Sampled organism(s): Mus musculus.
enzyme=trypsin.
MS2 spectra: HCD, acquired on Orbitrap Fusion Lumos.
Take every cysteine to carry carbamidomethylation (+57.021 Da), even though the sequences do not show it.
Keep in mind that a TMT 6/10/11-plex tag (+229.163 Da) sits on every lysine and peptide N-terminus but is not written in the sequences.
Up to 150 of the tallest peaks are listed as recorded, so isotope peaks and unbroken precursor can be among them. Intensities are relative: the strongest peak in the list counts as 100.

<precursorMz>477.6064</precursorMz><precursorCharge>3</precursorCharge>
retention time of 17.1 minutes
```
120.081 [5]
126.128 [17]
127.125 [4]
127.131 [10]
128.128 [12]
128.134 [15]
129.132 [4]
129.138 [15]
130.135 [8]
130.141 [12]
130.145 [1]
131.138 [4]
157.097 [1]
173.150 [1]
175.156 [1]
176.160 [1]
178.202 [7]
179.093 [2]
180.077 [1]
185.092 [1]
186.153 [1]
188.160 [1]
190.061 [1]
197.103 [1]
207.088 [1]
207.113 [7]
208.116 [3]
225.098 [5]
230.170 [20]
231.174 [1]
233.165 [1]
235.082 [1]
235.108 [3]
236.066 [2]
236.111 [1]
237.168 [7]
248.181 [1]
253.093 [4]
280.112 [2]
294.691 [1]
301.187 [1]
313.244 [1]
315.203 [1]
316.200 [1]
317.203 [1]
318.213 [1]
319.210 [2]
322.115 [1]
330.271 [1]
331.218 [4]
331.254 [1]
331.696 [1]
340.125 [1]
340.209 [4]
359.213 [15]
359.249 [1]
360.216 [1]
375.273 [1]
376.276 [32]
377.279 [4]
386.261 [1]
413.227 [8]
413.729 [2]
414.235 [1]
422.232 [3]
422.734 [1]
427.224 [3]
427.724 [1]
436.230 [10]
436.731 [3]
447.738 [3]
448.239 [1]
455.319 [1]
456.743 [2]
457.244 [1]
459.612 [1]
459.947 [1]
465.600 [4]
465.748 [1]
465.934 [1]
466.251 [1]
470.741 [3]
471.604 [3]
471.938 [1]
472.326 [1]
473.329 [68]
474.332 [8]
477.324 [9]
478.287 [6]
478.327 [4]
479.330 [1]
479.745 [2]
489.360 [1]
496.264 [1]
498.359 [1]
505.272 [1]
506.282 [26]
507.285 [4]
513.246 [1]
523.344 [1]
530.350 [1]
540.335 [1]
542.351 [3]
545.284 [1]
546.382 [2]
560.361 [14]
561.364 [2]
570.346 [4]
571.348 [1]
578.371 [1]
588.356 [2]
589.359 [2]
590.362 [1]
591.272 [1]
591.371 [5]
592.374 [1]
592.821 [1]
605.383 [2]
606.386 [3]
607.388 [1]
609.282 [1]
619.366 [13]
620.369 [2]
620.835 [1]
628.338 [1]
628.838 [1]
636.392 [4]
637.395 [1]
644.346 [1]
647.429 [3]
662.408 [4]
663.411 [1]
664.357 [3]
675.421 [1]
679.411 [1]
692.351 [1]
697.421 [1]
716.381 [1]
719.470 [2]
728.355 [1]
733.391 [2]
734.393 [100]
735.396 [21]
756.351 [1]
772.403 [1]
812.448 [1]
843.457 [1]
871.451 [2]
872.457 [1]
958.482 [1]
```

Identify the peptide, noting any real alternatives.
EFIDHSPK
Assignment confidence: 99%

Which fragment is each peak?
376.276 y1, 473.329 y2, 237.168 y2²⁺, 560.361 y3, 697.421 y4, 812.448 y5, 359.213 b1, 506.282 b2, 619.366 b3, 734.393 b4, 871.451 b5, 436.230 b5²⁺, 958.482 b6, 479.745 b6²⁺, 359.249 y1-NH3, 455.319 y2-H2O, 542.351 y3-H2O, 679.411 y4-H2O, 340.209 y4-H2O²⁺, 716.381 b4-H2O, 427.224 b5-H2O²⁺, 470.741 b6-H2O²⁺, 331.218 a1, 591.371 a3, 843.457 a5, 471.604 precursor-H2O³⁺, 157.097 int. SP-CO, 185.092 int. SP, 197.103 int. HS-CO, 207.088 int. HS-H2O, 225.098 int. HS, 253.093 int. DH, 322.115 int. DHS-H2O, 340.125 int. DHS, 513.246 int. FIDH, 120.081 imm(F), 230.170 whole tag, 126.128 reporter, 127.125 reporter, 127.131 reporter, 128.128 reporter, 128.134 reporter, 129.132 reporter, 129.138 reporter, 130.135 reporter, 130.141 reporter, 130.145 reporter, 131.138 reporter, 231.174 whole tag 13C, 360.216 b1 13C, 377.279 y1 13C, 427.724 b5-H2O²⁺ 13C, 436.731 b5²⁺ 13C, 471.938 precursor-H2O³⁺ 13C, 474.332 y2 13C, 507.285 b2 13C, 561.364 y3 13C, 592.374 a3 13C, 620.369 b3 13C, 735.396 b4 13C, 872.457 b5 13C

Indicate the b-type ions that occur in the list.
b1, b2, b3, b4, b5 and b6.

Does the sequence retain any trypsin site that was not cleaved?
No missed sites.

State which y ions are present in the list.
y1, y2, y3, y4 and y5.